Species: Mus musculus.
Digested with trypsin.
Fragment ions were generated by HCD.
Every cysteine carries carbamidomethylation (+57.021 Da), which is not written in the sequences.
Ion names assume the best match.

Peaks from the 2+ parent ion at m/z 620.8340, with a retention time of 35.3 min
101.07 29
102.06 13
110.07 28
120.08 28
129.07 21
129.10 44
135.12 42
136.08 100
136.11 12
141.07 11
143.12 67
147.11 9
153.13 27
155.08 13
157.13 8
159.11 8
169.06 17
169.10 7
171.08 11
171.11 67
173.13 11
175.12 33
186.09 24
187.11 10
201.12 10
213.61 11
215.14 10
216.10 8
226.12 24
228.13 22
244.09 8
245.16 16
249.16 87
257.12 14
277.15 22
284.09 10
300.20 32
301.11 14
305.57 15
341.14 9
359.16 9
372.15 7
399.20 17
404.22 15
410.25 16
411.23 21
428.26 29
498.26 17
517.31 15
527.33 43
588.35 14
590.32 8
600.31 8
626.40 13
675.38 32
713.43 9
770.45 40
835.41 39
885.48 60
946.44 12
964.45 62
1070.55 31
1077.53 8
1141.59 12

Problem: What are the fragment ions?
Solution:
m/z 143.12: a2
m/z 171.11: b2
m/z 885.48: y8
m/z 527.33: y4
m/z 135.12: y1-H2O
m/z 770.45: y7
m/z 300.20: y2
m/z 1070.55: y10
m/z 101.07: imm Q
m/z 428.26: y3
m/z 120.08: imm F
m/z 153.13: y1
m/z 228.13: b3
m/z 411.23: y3-NH3
m/z 498.26: y9-H2O²⁺
m/z 410.25: y3-H2O
m/z 301.11: int GQD
m/z 257.12: int AGQ
m/z 626.40: y5
m/z 136.11: y1-NH3
m/z 1141.59: y11
m/z 713.43: y6
m/z 359.16: int DGSV
m/z 372.15: int AGQD

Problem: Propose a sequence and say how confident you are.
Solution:
* VAGQDGSVVQFK[Label:13C(6)] (firm)

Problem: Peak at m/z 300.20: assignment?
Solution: That peak, m/z 300.20, is y2: the last 2 residues (FK), charge 1+.